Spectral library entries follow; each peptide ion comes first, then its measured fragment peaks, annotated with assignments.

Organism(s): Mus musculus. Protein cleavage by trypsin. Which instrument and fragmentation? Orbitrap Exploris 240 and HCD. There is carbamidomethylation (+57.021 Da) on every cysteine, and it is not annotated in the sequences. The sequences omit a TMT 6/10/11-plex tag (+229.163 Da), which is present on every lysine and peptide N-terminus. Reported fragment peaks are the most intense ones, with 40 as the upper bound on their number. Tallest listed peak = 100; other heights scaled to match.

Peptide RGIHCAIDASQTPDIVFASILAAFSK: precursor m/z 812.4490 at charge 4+
110.071;6.4 "imm H"
120.081;53.5 "imm F"
185.128;5.3 "int(AI)"
213.087;14.9 "int(PD)"
230.169;11.9 "cleaved tag"
288.134;13.2
298.176;6.6
326.170;9.8 "int(PDI)"
376.275;30.6 "y_1"
463.308;49.0 "y_2"
470.308;8.3
513.934;6.2 "b_12+++"
514.269;6.5 "b_12+++ M+1"
576.810;14.9 "b_8++"
578.624;5.6
578.958;7.0
584.627;11.2 "b_14+++"
610.376;55.3 "y_3"
612.328;5.8 "b_9++"
612.990;5.2
613.325;7.6
622.322;10.7 "b_15+++"
655.345;7.4 "b_16+++"
681.413;50.1 "y_4"
710.868;5.6 "b_11-H2O++"
719.873;22.1 "b_11++"
748.386;5.9
752.450;41.8 "y_5"
761.392;19.1 "b_12-H2O++"
770.397;44.3 "b_12++"
865.534;25.6 "y_6"
876.437;100.0 "b_14++"
918.980;6.0
932.980;55.4 "b_15++"
982.514;48.2 "b_16++"
1056.048;9.6 "b_17++"
1091.566;6.3 "b_18++"
1126.077;32.4 "b_19-H2O++"
1135.082;8.4 "b_19++"
1152.613;9.8 "b_8"
Certainty: 99%

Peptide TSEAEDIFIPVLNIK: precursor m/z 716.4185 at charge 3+
110.071;31.8
120.081;80.3 "imm F"
136.075;20.0
158.092;5.4
169.133;24.4 "int(PV-CO)"
175.119;18.3
183.149;6.9 "int(IP-CO)"
197.128;19.0 "int(PV)"
211.144;7.3 "int(IP)"
230.169;31.8 "cleaved tag"
245.124;9.2
248.180;4.9
265.118;7.6
293.113;18.9
310.212;6.2 "int(IPV)"
376.275;43.0 "y_1"
408.187;13.7
424.255;6.7 "int(PVLN)"
425.214;16.0
456.806;6.5 "y_6++"
489.359;19.1 "y_2"
547.290;7.3 "b_3"
566.860;6.4
577.328;5.2
603.402;23.6 "y_3"
614.407;5.1
618.329;10.2 "b_4"
627.365;8.7
640.395;7.0
645.367;5.0
662.324;14.7
699.308;7.4
700.292;8.3
745.945;7.4
747.371;10.6 "b_5"
862.398;100.0 "b_6"
912.606;48.4 "y_6"
975.481;41.2 "b_7"
1094.554;5.6 "a_8"
1122.549;24.2 "b_8"
Certainty: 99%

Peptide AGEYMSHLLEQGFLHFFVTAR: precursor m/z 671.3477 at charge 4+
110.071;100.0 "imm H"
120.081;18.5 "imm F"
136.076;6.3 "imm Y"
158.092;2.8 "y_1-NH3"
175.119;7.9 "y_1"
197.103;3.4
199.180;3.0
223.155;4.6 "int(HL-CO)"
251.150;4.0 "int(HL)"
285.134;3.4 "int(HF)"
330.177;3.1 "y_3-NH3"
347.203;3.5 "y_3"
439.237;8.8 "y_7++"
446.271;6.0 "y_4"
487.271;11.8 "b_3"
489.239;8.4
494.231;8.1 "b_7-H2O++"
503.236;20.7 "b_7++"
545.780;3.3
559.778;14.7 "b_8++"
593.340;24.8 "y_5"
616.320;9.8 "b_9++"
622.339;3.7 "a_4"
650.334;18.8 "b_4"
653.342;2.9 "y_11-NH3++"
680.841;12.3 "b_10++"
740.408;34.0 "y_6"
744.870;4.7 "b_11++"
773.381;12.1 "b_12++"
781.374;13.6 "b_5"
832.917;5.2
840.409;4.1 "a_6"
846.915;3.0 "b_13++"
850.395;9.9 "b_6-H2O"
868.406;26.7 "b_6"
877.467;20.2 "y_7"
990.551;6.3 "y_8"
1005.466;3.8 "b_7"
1194.639;5.6 "y_10"
1322.700;2.9 "y_11"
Certainty: 99%